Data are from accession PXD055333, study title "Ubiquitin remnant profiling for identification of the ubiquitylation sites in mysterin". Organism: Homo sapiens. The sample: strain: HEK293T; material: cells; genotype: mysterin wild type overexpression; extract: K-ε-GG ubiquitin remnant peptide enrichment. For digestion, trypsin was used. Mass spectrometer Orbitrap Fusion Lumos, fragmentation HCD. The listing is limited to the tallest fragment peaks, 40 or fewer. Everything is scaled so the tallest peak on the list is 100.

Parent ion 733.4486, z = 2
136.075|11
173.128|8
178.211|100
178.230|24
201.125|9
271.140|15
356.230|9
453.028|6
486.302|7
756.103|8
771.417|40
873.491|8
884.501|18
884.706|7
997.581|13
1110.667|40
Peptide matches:
1. LK[+114.0429]LLLPWLEAR (90%)
Elemental formula: C70H116N18O16
Backbone bonds with an ion: 4 of 10
Protein: Clathrin heavy chain 1 (CLTC, Q00610)
Precursor neutral mass: 1464.883 Da
Residues whose order the peaks leave open: L1-K2, P6-R11
Peak annotations: b2 at 356.230, y6 at 771.417, y7 at 884.501, y8 at 997.581, y9 at 1110.667